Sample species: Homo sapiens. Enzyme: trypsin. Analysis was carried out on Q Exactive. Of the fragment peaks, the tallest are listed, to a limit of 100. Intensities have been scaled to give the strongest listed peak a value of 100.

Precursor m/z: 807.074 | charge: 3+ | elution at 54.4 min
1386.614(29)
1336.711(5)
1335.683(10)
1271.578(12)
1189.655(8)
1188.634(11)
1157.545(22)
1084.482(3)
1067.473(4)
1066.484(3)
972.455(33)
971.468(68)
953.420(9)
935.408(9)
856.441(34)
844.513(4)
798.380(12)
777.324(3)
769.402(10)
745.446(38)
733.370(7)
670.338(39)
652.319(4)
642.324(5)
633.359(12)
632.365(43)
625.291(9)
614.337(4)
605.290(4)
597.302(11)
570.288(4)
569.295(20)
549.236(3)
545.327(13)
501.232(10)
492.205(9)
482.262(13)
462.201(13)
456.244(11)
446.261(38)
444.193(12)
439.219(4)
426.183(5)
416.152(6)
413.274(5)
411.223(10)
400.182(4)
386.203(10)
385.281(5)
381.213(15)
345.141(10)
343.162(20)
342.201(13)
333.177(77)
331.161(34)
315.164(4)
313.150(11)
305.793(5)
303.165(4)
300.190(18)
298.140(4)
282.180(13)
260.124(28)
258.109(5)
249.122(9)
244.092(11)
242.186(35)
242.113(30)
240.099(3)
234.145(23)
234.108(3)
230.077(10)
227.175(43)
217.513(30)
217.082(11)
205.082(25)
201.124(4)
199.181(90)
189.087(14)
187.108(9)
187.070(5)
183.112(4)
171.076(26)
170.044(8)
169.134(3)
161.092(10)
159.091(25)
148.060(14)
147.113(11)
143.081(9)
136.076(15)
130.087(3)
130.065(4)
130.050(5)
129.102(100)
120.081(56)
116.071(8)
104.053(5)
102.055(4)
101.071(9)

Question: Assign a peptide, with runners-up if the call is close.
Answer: STAAMSTYTGIFTDQVLSVLKGE (confidence 0.99)

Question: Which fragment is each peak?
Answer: y3 at 333.177, imm F at 120.081, y6 at 632.365, y7 at 745.446, y4 at 446.261, b4 at 331.161, b3-18 at 242.113, b3 at 260.124, b2-18 at 171.076, y2 at 205.082, internal DQV at 343.162, internal VLS at 300.190, imm Y at 136.076, b2 at 189.087, y1 at 148.060, y5 at 545.327, internal VLS-18 at 282.180, b5 at 462.201, b5-18 at 444.193, b4-18 at 313.150, internal DQVL at 456.244, internal TDQ at 345.141, a2 at 161.092, internal FTDQ at 492.205, imm Q at 101.071, y1-18 at 130.050, imm M at 104.053, internal LSVL at 413.274, y2-18 at 187.070, y8 at 844.513, imm E at 102.055, a4 at 303.165, y3-18 at 315.164, b6 at 549.236, b11-18 at 1066.484

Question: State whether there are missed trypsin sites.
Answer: The count is 1, after K21.

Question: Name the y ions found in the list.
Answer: y1, y2, y3, y4, y5, y6, y7 and y8.